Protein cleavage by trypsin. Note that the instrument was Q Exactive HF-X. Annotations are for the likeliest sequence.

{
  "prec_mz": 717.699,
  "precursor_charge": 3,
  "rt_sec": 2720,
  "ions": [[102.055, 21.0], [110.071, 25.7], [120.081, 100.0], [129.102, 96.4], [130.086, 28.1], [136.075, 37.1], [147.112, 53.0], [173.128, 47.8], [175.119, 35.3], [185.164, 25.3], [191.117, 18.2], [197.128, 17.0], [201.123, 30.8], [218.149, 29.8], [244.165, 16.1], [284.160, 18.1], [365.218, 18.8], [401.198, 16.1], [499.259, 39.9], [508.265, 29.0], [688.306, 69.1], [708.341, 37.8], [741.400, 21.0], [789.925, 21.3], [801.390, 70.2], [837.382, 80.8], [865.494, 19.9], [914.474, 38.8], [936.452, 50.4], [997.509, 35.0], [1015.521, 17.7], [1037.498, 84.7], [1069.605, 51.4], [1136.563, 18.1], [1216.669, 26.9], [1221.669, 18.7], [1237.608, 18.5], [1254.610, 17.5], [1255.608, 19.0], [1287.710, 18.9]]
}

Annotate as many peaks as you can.
175.119 y1 +R; 708.341 y6; 837.382 y7 +E; 936.452 y8 +V; 1037.498 y9 +T; 1136.563 y10 +V; 1237.608 y11 +T; 401.198 b3 +M[+15.9949]RP; 688.306 b6 +ATD; 801.390 b7 +I; 914.474 b8 +L; 1015.521 b9 +T; 508.265 b9(2+); 997.509 b9-H2O; 499.259 b9-H2O(2+); 173.128 TV-CO internal; 201.123 TV internal; 102.055 imm E; 120.081 imm F

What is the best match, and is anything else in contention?
M[+15.9949]RPATDILTVTVENSQGFR (confidence 99%)